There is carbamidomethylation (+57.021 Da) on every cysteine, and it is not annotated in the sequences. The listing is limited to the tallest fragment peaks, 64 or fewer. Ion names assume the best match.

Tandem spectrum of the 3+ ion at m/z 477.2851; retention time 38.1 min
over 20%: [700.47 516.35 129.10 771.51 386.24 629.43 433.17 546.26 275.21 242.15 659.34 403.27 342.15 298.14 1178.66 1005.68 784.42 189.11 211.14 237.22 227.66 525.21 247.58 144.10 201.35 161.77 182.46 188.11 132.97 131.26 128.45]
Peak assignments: y2+ at 275.21 | y3+ at 403.27 | y4+ at 516.35 | y5+ at 629.43 | y6+ at 700.47 | y7+ at 771.51 | b3+ at 433.17 | b4+ at 546.26 | b5+ at 659.34 | y1-H2O+ at 129.10 | y3-NH3+ at 386.24 | internal-IQ at 242.15
Ranked matches:
1. [Formyl]-M[Oxidation]KEILAALIQKK [0.90]
Modified residues: formylation on the N-terminus and oxidation on M1 | Chemical formula: C64H116N16O18S | Theoretical neutral mass: 1428.8374 Da | Matched intensity: 54% | Bond coverage: 8 of 11 | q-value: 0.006 | Protein match: Cyclic nucleotide-binding protein (Fjoh_3217, A5FEX7) | Protein's organism: Flavobacterium johnsoniae | Measured neutral mass: 1428.833 Da

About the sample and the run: The sample material stems from Flavobacterium johnsoniae UW101. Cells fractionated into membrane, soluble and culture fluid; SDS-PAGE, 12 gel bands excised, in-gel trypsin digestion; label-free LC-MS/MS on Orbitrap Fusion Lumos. Conditions of this sample: strain: UW101; extract: SDS-PAGE gel bands, trypsin digest. Protein digestion was performed with trypsin. Instrument for these spectra: Orbitrap Fusion Lumos.